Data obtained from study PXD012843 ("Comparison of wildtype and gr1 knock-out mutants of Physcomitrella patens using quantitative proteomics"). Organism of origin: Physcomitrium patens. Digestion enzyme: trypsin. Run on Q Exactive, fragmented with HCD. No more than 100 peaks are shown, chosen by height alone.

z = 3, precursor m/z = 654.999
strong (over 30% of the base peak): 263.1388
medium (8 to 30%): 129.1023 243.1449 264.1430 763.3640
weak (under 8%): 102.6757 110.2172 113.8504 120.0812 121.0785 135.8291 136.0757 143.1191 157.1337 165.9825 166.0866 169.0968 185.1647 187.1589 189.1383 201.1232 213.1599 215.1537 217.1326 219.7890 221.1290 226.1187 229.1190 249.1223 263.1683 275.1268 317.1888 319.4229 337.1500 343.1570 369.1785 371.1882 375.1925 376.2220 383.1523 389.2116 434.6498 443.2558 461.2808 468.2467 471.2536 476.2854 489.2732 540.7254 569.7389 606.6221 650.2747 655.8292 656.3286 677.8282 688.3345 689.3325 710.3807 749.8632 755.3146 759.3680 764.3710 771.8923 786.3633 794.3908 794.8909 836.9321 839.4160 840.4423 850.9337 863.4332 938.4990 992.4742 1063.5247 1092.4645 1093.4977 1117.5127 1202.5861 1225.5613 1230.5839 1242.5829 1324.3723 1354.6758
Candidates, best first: {"VENKPAAEVGDDKYAIPF": 0.99}
Modified residues: none | Chemical formula: C89H135N21O29 | Theoretical neutral mass: 1961.9735 Da | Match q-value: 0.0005 | Organism: Physcomitrium patens | Observed mass: 1961.975 Da | Termini: one end was not made by the enzyme | Order not fixed by the main ion series: V1-E2, P5-A7, G10-D12, K13-A15
Ion assignments: y2 (263.14); y2 13C (264.14); NK internal (243.14); b2 (229.12); a2 (201.12); y3 (376.22); y13-H2O 2+ (689.33); b8 (839.42); b15 2+ (794.39); imm F (120.08); PAAE internal (369.18); b12 (1225.56); b15 2+ 13C (794.89); b9 (938.50); imm Y (136.08); b4 (471.25); b7 (710.38); PAAEV internal (468.25); b11-NH3 (1093.50); b14-H2O 2+ (749.86); KYAI internal (476.29); PA internal (169.10); y1 (166.09); b3 (343.16); b16 2+ (850.93)